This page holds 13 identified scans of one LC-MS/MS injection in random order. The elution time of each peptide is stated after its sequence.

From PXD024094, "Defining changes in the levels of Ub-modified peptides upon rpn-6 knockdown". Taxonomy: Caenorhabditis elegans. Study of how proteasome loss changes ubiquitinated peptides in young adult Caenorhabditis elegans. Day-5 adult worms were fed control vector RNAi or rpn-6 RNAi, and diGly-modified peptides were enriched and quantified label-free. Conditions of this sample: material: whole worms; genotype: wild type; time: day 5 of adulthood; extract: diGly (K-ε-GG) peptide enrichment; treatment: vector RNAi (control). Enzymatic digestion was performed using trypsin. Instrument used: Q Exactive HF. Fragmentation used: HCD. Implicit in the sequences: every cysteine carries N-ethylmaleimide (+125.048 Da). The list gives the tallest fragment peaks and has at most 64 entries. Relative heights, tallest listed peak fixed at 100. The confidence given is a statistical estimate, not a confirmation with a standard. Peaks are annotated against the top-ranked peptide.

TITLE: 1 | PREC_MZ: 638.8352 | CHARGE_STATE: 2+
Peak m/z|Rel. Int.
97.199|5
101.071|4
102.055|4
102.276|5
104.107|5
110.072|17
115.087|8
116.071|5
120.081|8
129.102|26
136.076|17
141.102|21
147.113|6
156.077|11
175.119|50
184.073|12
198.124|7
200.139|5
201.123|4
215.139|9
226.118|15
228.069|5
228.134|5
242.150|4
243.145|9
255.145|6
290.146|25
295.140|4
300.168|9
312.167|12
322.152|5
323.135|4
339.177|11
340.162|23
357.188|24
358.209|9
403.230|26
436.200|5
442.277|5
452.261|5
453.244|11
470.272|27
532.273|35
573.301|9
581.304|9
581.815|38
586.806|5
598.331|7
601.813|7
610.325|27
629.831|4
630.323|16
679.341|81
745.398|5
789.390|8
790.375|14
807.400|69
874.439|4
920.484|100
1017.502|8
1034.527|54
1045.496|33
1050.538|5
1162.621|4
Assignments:
- 175.119: y1+ +R
- 290.146: y2+ +D
- 403.230: y3+ +I
- 532.273: y4+ +E
- 679.341: y5+ +F
- 807.400: y6+ +Q
- 920.484: y7+ +L
- 1034.527: y8+ +N
- 357.188: b2+ +K[GG]N
- 470.272: b3+ +L
- 598.331: b4+ +Q
- 745.398: b5+ +F
- 874.439: b6+ +E
- 789.390: y6-H2O+
- 790.375: y6-NH3+
- 1017.502: y8-NH3+
- 339.177: b2-H2O+
- 340.162: b2-NH3+
- 452.261: b3-H2O+
- 453.244: b3-NH3+
- 581.304: b4-NH3+
- 442.277: a3+
- 629.831: prec-H2O++
- 630.323: prec-NH3++
- 200.139: internal-NL-CO
- 228.134: internal-NL
- 242.150: internal-LQ
- 101.071: immonium Q
- 102.055: immonium E
- 120.081: immonium F
Assignment: K[GG]NLQFEIDR (secure)
Recorded at 44.0 min

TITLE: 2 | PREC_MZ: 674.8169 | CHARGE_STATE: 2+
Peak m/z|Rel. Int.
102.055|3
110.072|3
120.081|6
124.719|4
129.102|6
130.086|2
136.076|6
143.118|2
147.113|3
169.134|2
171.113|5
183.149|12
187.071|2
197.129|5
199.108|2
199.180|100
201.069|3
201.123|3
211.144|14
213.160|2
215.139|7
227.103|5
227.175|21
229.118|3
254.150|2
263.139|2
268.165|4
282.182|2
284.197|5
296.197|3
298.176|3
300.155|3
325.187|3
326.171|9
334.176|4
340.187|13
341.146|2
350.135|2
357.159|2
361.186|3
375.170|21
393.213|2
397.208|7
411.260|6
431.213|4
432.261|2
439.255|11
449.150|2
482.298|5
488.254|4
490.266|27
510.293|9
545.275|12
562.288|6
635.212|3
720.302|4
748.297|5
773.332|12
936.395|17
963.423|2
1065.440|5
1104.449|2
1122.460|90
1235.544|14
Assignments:
- 147.113: y1+ +K
- 375.170: y2+ +C
- 488.254: y3+ +L
- 545.275: y4+ +G
- 773.332: y5+ +C
- 936.395: y6+ +Y
- 1065.440: y7+ +E
- 1122.460: y8+ +G
- 1235.544: y9+ +I
- 227.175: b2+ +II
- 284.197: b3+ +G
- 129.102: y1-H2O+
- 130.086: y1-NH3+
- 357.159: y2-H2O+
- 1104.449: y8-H2O+
- 199.180: a2+
- 143.118: internal-IG-CO
- 171.113: internal-IG
- 187.071: internal-GE
- 300.155: internal-IGE
- 350.135: internal-GEY
- 449.150: internal-YCG
- 102.055: immonium E
- 136.076: immonium Y
Assignment: IIGEYCGLCK (secure)
Recorded at 69.7 min

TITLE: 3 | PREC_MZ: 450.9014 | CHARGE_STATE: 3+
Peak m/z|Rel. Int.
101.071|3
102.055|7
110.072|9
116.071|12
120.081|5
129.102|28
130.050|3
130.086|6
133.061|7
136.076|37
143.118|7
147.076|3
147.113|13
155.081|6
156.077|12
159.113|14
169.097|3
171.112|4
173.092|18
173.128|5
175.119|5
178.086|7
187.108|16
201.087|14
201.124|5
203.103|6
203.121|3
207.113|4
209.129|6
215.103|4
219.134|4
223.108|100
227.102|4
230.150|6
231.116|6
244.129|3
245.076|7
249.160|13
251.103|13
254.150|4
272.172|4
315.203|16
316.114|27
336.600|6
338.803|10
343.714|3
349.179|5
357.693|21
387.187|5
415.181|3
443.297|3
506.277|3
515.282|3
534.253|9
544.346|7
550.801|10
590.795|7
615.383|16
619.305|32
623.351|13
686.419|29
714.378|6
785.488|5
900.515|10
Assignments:
- 147.113: y1+ +K
- 315.203: y3+ +PA
- 443.297: y4+ +K
- 544.346: y5+ +T
- 615.383: y6+ +A
- 686.419: y7+ +A
- 343.714: y7++
- 785.488: y8+ +V
- 900.515: y9+ +D
- 515.282: y10++ +E
- 550.801: y11++ +A
- 251.103: b2+ +SY
- 129.102: y1-H2O+
- 130.086: y1-NH3+
- 201.124: y2-NH3+
- 506.277: y10-H2O++
- 223.108: a2+
- 143.118: internal-VA-CO
- 155.081: internal-AT-H2O
- 169.097: internal-PA
- 171.112: internal-VA
- 173.092: internal-AT
- 187.108: internal-DV-CO
- 201.087: internal-AE
- 215.103: internal-DV
- 230.150: internal-TK
- 244.129: internal-AAT
- 245.076: internal-ED
- 316.114: internal-AED
- 415.181: internal-AEDV
- 102.055: immonium E
- 136.076: immonium Y
Assignment: SYAEDVAATKPAK (secure)
Recorded at 29.5 min

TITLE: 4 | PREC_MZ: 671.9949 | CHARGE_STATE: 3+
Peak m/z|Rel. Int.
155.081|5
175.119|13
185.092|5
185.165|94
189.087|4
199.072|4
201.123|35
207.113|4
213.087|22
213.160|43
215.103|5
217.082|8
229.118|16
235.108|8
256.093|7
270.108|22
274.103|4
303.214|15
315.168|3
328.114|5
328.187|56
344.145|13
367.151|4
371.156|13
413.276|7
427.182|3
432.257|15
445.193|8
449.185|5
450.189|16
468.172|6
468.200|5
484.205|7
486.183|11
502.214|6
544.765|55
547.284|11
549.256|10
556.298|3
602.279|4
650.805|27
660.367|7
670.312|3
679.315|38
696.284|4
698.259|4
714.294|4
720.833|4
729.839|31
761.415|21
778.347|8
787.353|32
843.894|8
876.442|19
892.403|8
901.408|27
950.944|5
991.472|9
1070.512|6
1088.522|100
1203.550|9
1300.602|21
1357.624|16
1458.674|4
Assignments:
- 175.119: y1+ +R
- 303.214: y2+ +K
- 432.257: y3+ +E
- 547.284: y4+ +D
- 660.367: y5+ +L
- 761.415: y6+ +T
- 876.442: y7+ +D
- 991.472: y8+ +D
- 1088.522: y9+ +P
- 544.765: y9++
- 1203.550: y10+ +D
- 602.279: y10++
- 1300.602: y11+ +P
- 650.805: y11++
- 1357.624: y12+ +G
- 679.315: y12++
- 1458.674: y13+ +T
- 729.839: y13++
- 787.353: y14++ +D
- 843.894: y15++ +I
- 901.408: y16++ +D
- 950.944: y17++ +V
- 213.160: b2+ +IV
- 328.187: b3+ +D
- 556.298: b5+ +ID
- 1070.512: y9-H2O+
- 670.312: y12-H2O++
- 720.833: y13-H2O++
- 778.347: y14-H2O++
- 892.403: y16-H2O++
- 185.165: a2+
- 155.081: internal-GP
- 185.092: internal-PD-CO
- 189.087: internal-DT-CO
- 199.072: internal-DT-H2O
- 201.123: internal-DI-CO
- 213.087: internal-PD
- 215.103: internal-VD
- 217.082: internal-DT
- 229.118: internal-DI
- 256.093: internal-DTG-H2O
- 270.108: internal-GPD
- 274.103: internal-DTG
- 328.114: internal-DPD
- 344.145: internal-DID
- 371.156: internal-DTGP
- 445.193: internal-DIDT
Assignment: IVDIDTGPDPDDTLDEKR (secure)
Recorded at 50.2 min

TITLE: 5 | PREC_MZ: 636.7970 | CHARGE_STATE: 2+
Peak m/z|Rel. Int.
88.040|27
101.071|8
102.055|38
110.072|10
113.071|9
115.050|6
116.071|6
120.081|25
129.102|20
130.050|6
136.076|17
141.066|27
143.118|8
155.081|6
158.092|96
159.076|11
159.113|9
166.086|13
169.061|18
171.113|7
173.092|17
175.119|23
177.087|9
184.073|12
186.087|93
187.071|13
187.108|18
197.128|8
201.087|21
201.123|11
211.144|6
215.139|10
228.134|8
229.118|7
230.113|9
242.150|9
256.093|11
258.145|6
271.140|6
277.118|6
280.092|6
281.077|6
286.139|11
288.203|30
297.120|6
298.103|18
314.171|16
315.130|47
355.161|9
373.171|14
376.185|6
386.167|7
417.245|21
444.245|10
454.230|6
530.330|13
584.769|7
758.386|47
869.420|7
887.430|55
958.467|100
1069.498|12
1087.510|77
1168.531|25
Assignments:
- 175.119: y1+ +R
- 288.203: y2+ +L
- 417.245: y3+ +E
- 530.330: y4+ +I
- 758.386: y5+ +C
- 887.430: y6+ +E
- 958.467: y7+ +A
- 1087.510: y8+ +E
- 186.087: b2+ +NA
- 315.130: b3+ +E
- 386.167: b4+ +A
- 869.420: y6-H2O+
- 1069.498: y8-H2O+
- 169.061: b2-NH3+
- 297.120: b3-H2O+
- 298.103: b3-NH3+
- 158.092: a2+
- 173.092: internal-AE-CO
- 201.087: internal-AE
- 102.055: immonium E
Assignment: NAEAECIELR (secure)
Recorded at 54.0 min

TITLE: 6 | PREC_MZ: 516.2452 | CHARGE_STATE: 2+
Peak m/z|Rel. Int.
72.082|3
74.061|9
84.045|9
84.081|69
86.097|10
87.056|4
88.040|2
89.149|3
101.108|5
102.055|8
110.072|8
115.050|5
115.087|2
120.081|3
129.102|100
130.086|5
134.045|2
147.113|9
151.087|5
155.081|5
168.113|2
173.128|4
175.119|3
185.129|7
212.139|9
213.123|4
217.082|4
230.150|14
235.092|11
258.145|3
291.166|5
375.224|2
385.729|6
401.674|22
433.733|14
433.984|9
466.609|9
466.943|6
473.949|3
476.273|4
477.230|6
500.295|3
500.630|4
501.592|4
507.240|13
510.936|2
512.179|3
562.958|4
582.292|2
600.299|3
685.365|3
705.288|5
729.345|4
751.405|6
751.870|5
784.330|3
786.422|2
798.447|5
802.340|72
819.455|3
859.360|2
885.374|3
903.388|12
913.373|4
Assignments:
- 147.113: y1+ +K
- 291.166: y3+ +GS
- 477.230: y5+ +GE
- 705.288: y6+ +C
- 802.340: y7+ +P
- 401.674: y7++
- 903.388: y8+ +T
- 230.150: b2+ +KT
- 885.374: b8+
- 129.102: y1-H2O+
- 130.086: y1-NH3+
- 784.330: y7-H2O+
- 212.139: b2-H2O+
- 213.123: b2-NH3+
- 101.108: a1+
- 507.240: prec-H2O++
- 512.179: internal-PCGE
- 74.061: immonium T
- 84.045: immonium E-H2O
- 84.081: immonium K-NH3
- 102.055: immonium E
Assignment: KTPCGEGSK (secure)
Recorded at 12.5 min

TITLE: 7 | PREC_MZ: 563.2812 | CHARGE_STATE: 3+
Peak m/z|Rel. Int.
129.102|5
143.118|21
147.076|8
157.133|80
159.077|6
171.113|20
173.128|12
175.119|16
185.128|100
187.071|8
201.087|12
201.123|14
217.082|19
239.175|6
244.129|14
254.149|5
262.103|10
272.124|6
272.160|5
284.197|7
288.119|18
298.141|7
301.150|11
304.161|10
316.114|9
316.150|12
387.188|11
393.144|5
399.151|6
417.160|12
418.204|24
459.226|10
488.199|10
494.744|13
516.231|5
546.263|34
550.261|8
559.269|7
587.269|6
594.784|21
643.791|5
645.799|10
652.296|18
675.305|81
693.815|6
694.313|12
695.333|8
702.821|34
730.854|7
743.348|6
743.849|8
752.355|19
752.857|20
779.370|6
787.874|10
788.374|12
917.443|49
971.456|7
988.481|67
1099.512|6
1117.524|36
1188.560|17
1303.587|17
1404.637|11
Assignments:
- 175.119: y1+ +R
- 304.161: y2+ +E
- 418.204: y3+ +N
- 546.263: y4+ +Q
- 675.305: y5+ +E
- 917.443: y6+ +K[GG]
- 459.226: y6++
- 988.481: y7+ +A
- 494.744: y7++
- 1117.524: y8+ +E
- 559.269: y8++
- 1188.560: y9+ +A
- 594.784: y9++
- 1303.587: y10+ +D
- 652.296: y10++
- 1404.637: y11+ +T
- 702.821: y11++
- 752.355: y12++ +V
- 787.874: y13++ +A
- 185.128: b2+ +IA
- 284.197: b3+ +V
- 971.456: y7-NH3+
- 1099.512: y8-H2O+
- 550.261: y8-H2O++
- 693.815: y11-H2O++
- 694.313: y11-NH3++
- 743.348: y12-H2O++
- 743.849: y12-NH3++
- 157.133: a2+
- 143.118: internal-AV-CO
- 159.077: internal-DA-CO
- 171.113: internal-AV
- 173.128: internal-VT-CO
- 187.071: internal-DA
- 201.087: internal-AE
- 201.123: internal-VT
- 217.082: internal-TD
- 254.149: internal-AVT-H2O
- 272.124: internal-AEA
- 272.160: internal-AVT
- 288.119: internal-TDA
- 298.141: internal-VTD-H2O
- 316.114: internal-DAE
- 316.150: internal-VTD
- 387.188: internal-AVTD
- 417.160: internal-TDAE
- 752.857: y12++ M+1
- 788.374: y13++ M+1
Assignment: IAVTDAEAK[GG]EQNER (secure)
Recorded at 30.5 min

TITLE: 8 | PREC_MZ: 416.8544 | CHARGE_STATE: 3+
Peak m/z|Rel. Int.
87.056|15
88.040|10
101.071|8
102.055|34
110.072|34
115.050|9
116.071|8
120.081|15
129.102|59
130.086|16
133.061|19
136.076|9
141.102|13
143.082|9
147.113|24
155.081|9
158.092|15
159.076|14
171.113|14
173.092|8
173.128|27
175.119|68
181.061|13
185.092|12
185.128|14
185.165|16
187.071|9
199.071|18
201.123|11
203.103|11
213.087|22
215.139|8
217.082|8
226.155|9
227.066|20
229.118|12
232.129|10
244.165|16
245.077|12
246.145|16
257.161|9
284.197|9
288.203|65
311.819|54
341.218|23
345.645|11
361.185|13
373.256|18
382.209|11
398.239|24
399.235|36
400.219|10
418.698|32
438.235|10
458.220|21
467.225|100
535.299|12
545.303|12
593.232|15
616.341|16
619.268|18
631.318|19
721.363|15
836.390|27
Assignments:
- 147.113: y1+ +K
- 244.165: y2+ +P
- 341.218: y3+ +P
- 171.113: y3++
- 398.239: y4+ +G
- 535.299: y5+ +H
- 721.363: y7+ +AD
- 361.185: y7++
- 836.390: y8+ +D
- 418.698: y8++
- 467.225: y9++ +P
- 311.819: y9+++
- 245.077: b2+ +ED
- 129.102: y1-H2O+
- 130.086: y1-NH3+
- 226.155: y2-H2O+
- 458.220: y9-H2O++
- 227.066: b2-H2O+
- 102.055: a1+
- 217.082: a2+
- 593.232: internal-PDADHG
- 88.040: immonium D
- 110.072: immonium H
Assignment: EDAPDADHGPPK (secure)
Recorded at 20.6 min

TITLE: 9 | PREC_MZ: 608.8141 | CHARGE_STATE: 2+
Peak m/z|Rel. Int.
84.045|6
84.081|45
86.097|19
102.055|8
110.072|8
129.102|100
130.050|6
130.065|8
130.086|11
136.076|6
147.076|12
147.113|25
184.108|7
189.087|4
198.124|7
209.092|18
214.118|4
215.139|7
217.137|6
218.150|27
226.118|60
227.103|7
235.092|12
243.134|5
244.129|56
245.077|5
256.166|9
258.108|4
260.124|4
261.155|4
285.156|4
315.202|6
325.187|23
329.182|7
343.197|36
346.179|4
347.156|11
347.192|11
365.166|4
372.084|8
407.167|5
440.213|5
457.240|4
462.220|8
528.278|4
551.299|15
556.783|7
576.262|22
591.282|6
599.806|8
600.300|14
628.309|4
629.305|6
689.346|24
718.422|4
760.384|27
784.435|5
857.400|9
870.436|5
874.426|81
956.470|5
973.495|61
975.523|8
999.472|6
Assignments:
- 147.113: y1+ +K
- 218.150: y2+ +A
- 347.192: y3+ +E
- 462.220: y4+ +D
- 576.262: y5+ +N
- 689.346: y6+ +L
- 760.384: y7+ +A
- 874.426: y8+ +N
- 973.495: y9+ +V
- 551.299: y10++ +K
- 244.129: b2+ +DK
- 343.197: b3+ +V
- 457.240: b4+ +N
- 528.278: b5+ +A
- 870.436: b8+ +LND
- 999.472: b9+ +E
- 129.102: y1-H2O+
- 130.086: y1-NH3+
- 329.182: y3-H2O+
- 857.400: y8-NH3+
- 956.470: y9-NH3+
- 226.118: b2-H2O+
- 227.103: b2-NH3+
- 325.187: b3-H2O+
- 440.213: b4-NH3+
- 315.202: a3+
- 599.806: prec-H2O++
- 600.300: prec-NH3++
- 214.118: internal-VN
- 245.077: internal-DE
- 285.156: internal-VNA
- 84.045: immonium E-H2O
- 84.081: immonium K-NH3
- 86.097: immonium L/I
- 102.055: immonium E
Assignment: DKVNALNDEAK (secure)
Recorded at 24.3 min

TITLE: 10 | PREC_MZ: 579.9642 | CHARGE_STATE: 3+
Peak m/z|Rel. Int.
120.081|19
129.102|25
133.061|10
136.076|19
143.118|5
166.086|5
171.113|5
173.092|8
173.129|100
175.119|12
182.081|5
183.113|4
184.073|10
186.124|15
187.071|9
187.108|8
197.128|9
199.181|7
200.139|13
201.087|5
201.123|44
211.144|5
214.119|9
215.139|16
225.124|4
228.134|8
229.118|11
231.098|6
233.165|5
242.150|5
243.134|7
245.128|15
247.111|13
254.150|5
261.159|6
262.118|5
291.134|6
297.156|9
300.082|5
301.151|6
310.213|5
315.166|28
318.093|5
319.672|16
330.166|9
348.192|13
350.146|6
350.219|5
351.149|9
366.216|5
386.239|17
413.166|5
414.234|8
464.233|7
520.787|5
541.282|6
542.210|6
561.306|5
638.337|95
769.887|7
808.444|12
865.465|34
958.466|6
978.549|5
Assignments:
- 175.119: y1+ +R
- 541.282: y4+ +TQH
- 638.337: y5+ +P
- 319.672: y5++
- 808.444: y7+ +GI
- 865.465: y8+ +G
- 978.549: y9+ +L
- 201.123: b2+ +TV
- 330.166: b3+ +E
- 183.113: b2-H2O+
- 173.129: a2+
- 143.118: internal-LG-CO
- 171.113: internal-LG
- 211.144: internal-IP
- 215.139: internal-EI-CO
- 225.124: internal-EI-H2O
- 228.134: internal-LGG
- 229.118: internal-VE
- 243.134: internal-EI
- 300.082: internal-DDS-H2O
- 315.166: internal-SLGG
- 318.093: internal-DDS
Assignment: TVEIDDSLGGIPTQHR (secure)
Recorded at 53.5 min

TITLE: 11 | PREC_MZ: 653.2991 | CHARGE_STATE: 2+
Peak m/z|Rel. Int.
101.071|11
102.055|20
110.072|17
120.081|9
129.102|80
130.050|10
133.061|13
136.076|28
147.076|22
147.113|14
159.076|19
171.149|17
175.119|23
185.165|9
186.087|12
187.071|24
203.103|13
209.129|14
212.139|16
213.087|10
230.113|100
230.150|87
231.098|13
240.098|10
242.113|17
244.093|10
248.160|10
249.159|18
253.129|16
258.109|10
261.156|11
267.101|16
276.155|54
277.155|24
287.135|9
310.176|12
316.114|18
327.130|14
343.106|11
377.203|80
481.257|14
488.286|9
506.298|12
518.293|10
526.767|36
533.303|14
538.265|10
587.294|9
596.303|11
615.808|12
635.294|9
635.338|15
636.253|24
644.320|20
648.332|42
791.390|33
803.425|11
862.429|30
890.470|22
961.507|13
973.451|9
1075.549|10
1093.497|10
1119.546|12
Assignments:
- 147.113: y1+ +K
- 248.160: y2+ +T
- 518.293: y5+ +GNV
- 791.390: y8+ +GSE
- 862.429: y9+ +A
- 187.071: b2+ +DA
- 316.114: b3+ +E
- 129.102: y1-H2O+
- 230.150: y2-H2O+
- 973.451: y10-NH3+
- 159.076: a2+
- 101.071: immonium Q
- 102.055: immonium E
Assignment: DAEQAGSEGNVTK (secure)
Recorded at 14.4 min

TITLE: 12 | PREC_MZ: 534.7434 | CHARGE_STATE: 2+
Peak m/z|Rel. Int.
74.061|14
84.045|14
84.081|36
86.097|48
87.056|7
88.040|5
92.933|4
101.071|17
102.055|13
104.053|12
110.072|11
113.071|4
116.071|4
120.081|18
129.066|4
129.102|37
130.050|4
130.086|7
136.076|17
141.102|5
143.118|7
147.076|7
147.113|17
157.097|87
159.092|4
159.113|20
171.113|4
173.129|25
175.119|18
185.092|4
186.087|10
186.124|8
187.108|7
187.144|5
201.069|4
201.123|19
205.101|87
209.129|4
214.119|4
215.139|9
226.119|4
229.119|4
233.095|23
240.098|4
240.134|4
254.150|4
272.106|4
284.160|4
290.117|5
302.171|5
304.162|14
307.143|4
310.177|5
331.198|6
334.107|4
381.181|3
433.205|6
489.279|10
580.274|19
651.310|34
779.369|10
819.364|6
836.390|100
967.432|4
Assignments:
- 175.119: y1+ +R
- 304.162: y2+ +E
- 433.205: y3+ +E
- 580.274: y4+ +F
- 651.310: y5+ +A
- 779.369: y6+ +Q
- 836.390: y7+ +G
- 967.432: y8+ +M
- 233.095: b2+ +TM
- 290.117: b3+ +G
- 381.181: y6-H2O++
- 819.364: y7-NH3+
- 272.106: b3-H2O+
- 74.061: a1+
- 205.101: a2+
- 186.087: internal-GQ
- 84.045: immonium E-H2O
- 101.071: immonium Q
- 102.055: immonium E
- 104.053: immonium M
- 120.081: immonium F
Assignment: TMGQAFEER (secure)
Recorded at 35.2 min

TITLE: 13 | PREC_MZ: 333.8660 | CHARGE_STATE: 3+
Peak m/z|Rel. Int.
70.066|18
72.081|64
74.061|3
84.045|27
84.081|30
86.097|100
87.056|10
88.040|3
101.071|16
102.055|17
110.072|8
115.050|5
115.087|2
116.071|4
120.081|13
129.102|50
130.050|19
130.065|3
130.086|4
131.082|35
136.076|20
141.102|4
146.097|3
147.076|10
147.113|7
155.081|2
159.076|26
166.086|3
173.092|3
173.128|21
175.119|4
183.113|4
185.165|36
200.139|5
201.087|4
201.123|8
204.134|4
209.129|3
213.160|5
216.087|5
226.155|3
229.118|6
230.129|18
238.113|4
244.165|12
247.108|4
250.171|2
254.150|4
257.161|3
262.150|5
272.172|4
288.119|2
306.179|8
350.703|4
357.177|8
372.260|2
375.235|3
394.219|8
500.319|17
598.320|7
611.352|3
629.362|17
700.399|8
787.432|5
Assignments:
- 147.113: y1+ +K
- 74.061: y1++
- 244.165: y2+ +P
- 372.260: y3+ +K
- 500.319: y5+ +GA
- 629.362: y6+ +E
- 700.399: y7+ +A
- 350.703: y7++
- 787.432: y8+ +S
- 394.219: y8++
- 213.160: b2+ +VI
- 129.102: y1-H2O+
- 130.086: y1-NH3+
- 226.155: y2-H2O+
- 611.352: y6-H2O+
- 306.179: y6-H2O++
- 185.165: a2+
- 131.082: internal-SA-CO
- 159.076: internal-SA
- 173.092: internal-AE-CO
- 173.128: internal-IS-CO
- 183.113: internal-IS-H2O
- 200.139: internal-AK
- 201.087: internal-AE
- 201.123: internal-IS
- 257.161: internal-GAK
- 288.119: internal-SAE
- 70.066: immonium P
- 72.081: immonium V
- 84.045: immonium E-H2O
- 84.081: immonium K-NH3
- 86.097: immonium L/I
- 102.055: immonium E
Assignment: VISAEGAKPK (secure)
Recorded at 20.7 min